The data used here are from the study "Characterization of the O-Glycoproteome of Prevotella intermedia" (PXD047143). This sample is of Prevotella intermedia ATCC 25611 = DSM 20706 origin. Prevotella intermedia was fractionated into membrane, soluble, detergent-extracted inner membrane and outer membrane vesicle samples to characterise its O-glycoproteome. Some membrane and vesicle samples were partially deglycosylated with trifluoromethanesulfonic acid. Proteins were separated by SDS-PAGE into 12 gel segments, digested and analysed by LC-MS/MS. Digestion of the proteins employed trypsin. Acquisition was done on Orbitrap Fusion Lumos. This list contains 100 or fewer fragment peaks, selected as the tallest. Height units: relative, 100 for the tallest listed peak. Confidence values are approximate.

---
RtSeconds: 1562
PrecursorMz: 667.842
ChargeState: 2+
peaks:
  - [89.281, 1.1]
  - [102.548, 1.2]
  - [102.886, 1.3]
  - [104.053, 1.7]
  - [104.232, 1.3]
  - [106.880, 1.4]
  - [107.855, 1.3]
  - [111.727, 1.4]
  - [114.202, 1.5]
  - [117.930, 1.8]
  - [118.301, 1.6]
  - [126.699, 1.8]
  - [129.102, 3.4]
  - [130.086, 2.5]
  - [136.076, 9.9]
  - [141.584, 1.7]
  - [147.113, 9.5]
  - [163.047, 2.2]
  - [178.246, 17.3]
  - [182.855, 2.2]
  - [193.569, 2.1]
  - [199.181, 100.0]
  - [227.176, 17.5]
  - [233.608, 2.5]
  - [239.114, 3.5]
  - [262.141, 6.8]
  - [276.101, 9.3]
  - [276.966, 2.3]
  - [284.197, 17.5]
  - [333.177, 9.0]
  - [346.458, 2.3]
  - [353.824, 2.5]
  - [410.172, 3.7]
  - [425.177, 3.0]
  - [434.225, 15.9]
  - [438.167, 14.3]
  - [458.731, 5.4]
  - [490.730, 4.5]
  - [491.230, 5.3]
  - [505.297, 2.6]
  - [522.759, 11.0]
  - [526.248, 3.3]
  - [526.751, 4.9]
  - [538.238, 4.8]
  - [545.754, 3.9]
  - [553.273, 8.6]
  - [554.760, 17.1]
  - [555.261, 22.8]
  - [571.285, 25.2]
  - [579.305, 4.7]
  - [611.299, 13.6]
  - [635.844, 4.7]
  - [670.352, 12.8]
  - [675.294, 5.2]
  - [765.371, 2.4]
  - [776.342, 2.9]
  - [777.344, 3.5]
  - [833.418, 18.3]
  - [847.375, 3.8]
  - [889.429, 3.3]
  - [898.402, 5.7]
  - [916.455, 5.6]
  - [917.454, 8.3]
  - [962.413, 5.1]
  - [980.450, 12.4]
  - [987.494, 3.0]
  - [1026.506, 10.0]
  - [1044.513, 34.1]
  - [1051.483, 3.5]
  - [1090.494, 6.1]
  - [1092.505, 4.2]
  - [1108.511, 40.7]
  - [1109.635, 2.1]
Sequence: LIGAM(ox)YVHTADK, probability 99%
Intensity explained: 78%
Backbone bonds with an ion: 11 of 11
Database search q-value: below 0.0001
From protein: ATPase (CTM46_03435, A0A2D3LJ57)
Residues: 141-152
Precursor neutral mass: 1333.669 Da
Stretches of unproven order: none
Marked peaks: 147.11 = y1; 262.14 = y2; 333.18 = y3; 434.23 = y4; 571.29 = y5; 670.35 = y6; 833.42 = y7; 980.45 = y8; 490.73 = y8²⁺; 1051.48 = y9; 526.25 = y9²⁺; 1108.51 = y10; 554.76 = y10²⁺; 611.30 = y11²⁺; 227.18 = b2; 284.20 = b3; 129.10 = y1-H2O; 130.09 = y1-NH3; 553.27 = y5-H2O; 916.46 = y8-CH4SO; 458.73 = y8-CH4SO²⁺; 987.49 = y9-CH4SO; 1044.51 = y10-CH4SO; 1090.49 = y10-H2O; 522.76 = y10-CH4SO²⁺; 545.75 = y10-H2O²⁺; 579.31 = y11-CH4SO²⁺; 199.18 = a2; 635.84 = parent-CH4SO²⁺; 239.11 = int(HT); 276.10 = int(GAM(ox)); 410.17 = int(M(ox)YV); 425.18 = int(HTAD); 104.05 = M immonium; 136.08 = Y immonium; 491.23 = y8²⁺ isotope; 555.26 = y10²⁺ isotope